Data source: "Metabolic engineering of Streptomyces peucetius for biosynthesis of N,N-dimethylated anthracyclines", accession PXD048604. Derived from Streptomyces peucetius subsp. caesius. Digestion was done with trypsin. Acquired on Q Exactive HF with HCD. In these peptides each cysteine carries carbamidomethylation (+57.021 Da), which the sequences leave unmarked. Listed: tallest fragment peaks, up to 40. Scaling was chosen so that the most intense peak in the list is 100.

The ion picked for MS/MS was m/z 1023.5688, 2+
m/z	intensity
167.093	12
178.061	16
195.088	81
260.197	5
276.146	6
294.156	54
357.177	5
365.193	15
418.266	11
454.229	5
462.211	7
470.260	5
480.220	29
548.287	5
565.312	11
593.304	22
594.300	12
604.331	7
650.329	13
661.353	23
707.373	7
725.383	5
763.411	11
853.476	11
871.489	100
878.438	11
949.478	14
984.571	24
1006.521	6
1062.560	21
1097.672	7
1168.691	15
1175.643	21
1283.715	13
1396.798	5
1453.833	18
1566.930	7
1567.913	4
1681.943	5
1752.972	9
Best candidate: GHVADLGLDAIIPIGGEGTLK (prob. 0.99)
Precursor mass error: +3.6 ppm
Bonds covered: 15 of 20
Protein match: ATP-dependent 6-phosphofructokinase (pfkA, A0ABY6I228)
Protein positions: 87-107
Precursor neutral mass: 2045.123 Da
Order not fixed by the main ion series: G1-H2, P13-I14, G16-E17, G18-T19, L20-K21
Fragment assignments: 871.489 is y9, 195.088 is b2, 294.156 is b3, 480.220 is b5, 984.571 is y10, 661.353 is y7, 593.304 is b6, 1062.560 is b11, 1175.643 is b12, 1453.833 is y15, 1168.691 is y12, 365.193 is b4, 949.478 is b10, 1283.715 is y13, 650.329 is b7, 167.093 is a2, 763.411 is b8, 418.266 is y4, 565.312 is a6, 878.438 is b9, 853.476 is y9-H2O, 1752.972 is y18, 1097.672 is y11, 1566.930 is y16, 462.211 is b5-H2O, 604.331 is y6, 276.146 is b3-H2O, 1396.798 is y14, 454.229 is internal PIGGE, 1681.943 is y17, 260.197 is y2, 357.177 is internal ADLG